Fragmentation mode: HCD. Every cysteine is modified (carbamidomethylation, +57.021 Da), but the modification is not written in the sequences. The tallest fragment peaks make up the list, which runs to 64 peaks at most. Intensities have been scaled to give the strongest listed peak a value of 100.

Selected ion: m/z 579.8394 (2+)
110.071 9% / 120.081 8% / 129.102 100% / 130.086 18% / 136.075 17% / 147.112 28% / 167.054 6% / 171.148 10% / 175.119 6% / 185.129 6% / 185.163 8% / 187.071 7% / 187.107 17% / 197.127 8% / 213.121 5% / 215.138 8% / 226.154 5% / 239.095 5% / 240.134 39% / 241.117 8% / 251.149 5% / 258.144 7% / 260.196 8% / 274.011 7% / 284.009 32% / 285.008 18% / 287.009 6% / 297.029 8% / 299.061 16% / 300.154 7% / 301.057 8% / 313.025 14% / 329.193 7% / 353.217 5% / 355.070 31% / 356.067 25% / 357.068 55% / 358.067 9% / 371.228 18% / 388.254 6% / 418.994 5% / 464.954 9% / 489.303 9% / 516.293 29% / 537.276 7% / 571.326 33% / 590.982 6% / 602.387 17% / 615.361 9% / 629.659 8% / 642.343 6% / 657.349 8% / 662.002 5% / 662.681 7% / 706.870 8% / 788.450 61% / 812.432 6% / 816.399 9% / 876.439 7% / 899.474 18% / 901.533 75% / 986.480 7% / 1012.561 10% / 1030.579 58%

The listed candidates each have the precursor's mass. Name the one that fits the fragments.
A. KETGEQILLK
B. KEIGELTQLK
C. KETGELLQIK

Option B: KEIGELTQLK. Matching the b and y ions to the spectrum gives 7 for A, 12 for B and 8 for C.

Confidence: 0.99
Annotation: 129.10 y(1)-H2O | 901.53 y(8) | 788.45 y(7) | 1030.58 y(9) | 240.13 b(2)-H2O | 571.33 prec-NH3^2+ | 147.11 y(1) | 899.47 b(8) | 130.09 y(1)-NH3 | 371.23 b(3) | 602.39 y(5) | 1012.56 b(9) | 489.30 y(4) | 241.12 b(2)-NH3 | 260.20 y(2) | 197.13 int. LT-H2O | 215.14 int. LT | 258.14 b(2) | 187.07 int. GE | 300.15 int. EIG | 388.25 y(3) | 353.22 b(3)-H2O